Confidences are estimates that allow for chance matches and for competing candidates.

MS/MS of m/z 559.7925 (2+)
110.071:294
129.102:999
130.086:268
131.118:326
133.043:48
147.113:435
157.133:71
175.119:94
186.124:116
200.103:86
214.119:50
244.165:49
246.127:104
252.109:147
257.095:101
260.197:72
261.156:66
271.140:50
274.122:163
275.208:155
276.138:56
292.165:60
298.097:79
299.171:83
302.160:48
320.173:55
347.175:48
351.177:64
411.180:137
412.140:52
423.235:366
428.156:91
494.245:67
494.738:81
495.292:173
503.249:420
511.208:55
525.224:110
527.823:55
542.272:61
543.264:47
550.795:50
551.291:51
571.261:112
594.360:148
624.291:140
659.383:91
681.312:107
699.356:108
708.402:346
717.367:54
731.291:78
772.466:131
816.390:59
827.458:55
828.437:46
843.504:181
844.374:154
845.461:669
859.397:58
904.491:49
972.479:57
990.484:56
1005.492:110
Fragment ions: 147.113 y1; 275.208 y2; 495.292 y4; 594.360 y5; 708.402 y6; 845.461 y7; 423.235 y7^2; 1005.492 y8; 503.249 y8^2; 274.122 b2; 411.180 b3; 525.224 b4; 624.291 b5; 681.312 b6; 844.374 b7; 972.479 b8; 129.102 y1-18; 130.086 y1-17; 828.437 y7-17; 494.738 y8-17^2; 246.127 a2; 186.124 NV-28 internal; 214.119 NV internal; 252.109 HN internal; 271.140 NVG internal; 292.165 YK internal; 298.097 C[+57.0215]H internal; 351.177 HNV internal; 412.140 C[+57.0215]HN internal; 511.208 C[+57.0215]HNV internal; 110.071 immonium H; 133.043 immonium C(cam)
First choice: LC[+57.0215]HNVGYKK (near certain, 99%)
Modifications: carbamidomethylation on C2 | Molecular formula: C49H79N15O13S | Matched intensity: 70% | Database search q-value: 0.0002 | Protein: Secreted frizzled-related protein 1 (SFRP1, Q8N474) | Location: 67-75 | Species: Homo sapiens | Order not fixed by the main ion series: none

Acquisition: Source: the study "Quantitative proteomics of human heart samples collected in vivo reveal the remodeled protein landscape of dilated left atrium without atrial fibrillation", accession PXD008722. Origin (species): Homo sapiens. Recorded for this sample: material: right atrium biopsy; clinical group: mitral valve regurgitation; fraction: 9. Cleavage enzyme: trypsin. Instrument: Q Exactive; fragmentation: HCD.